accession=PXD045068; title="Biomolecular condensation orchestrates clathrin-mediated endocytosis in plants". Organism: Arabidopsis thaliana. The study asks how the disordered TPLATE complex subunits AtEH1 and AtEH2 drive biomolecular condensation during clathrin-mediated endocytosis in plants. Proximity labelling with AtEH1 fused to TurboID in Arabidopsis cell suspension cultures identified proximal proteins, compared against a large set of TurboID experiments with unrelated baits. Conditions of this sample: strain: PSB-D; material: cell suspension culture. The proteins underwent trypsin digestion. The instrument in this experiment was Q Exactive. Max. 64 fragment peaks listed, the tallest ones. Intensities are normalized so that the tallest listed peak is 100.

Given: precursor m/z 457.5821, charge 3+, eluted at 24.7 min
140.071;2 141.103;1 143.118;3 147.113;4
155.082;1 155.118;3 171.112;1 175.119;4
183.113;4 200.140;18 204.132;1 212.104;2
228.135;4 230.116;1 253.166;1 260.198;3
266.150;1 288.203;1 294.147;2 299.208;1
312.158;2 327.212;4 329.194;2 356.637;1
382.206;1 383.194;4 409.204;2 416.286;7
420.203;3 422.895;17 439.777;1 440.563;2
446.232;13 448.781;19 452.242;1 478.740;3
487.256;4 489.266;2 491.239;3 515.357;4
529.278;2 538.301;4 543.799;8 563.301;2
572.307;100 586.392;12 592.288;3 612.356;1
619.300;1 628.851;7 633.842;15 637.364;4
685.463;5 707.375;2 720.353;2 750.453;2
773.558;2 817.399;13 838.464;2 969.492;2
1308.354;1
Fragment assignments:
m/z 175.12: y1
m/z 420.20: y3
m/z 491.24: y4
m/z 592.29: y5
m/z 720.35: y7
m/z 817.40: y8
m/z 409.20: y8^2
m/z 487.26: y9^2
m/z 543.80: y10^2
m/z 572.31: y11^2
m/z 628.85: y12^2
m/z 228.14: b2
m/z 478.74: y9-17^2
m/z 563.30: y11-18^2
m/z 200.14: a2
m/z 143.12: int LG-28
m/z 155.08: int PG
m/z 171.11: int LG
m/z 212.10: int GAT-18
m/z 230.12: int GAT
m/z 327.21: int GLR
Sequence: NLGLRPGATANMR (prob. 99%)
Intensity explained: 54% | Cleavages seen: 10 of 12 | Neutral mass: 1369.724 Da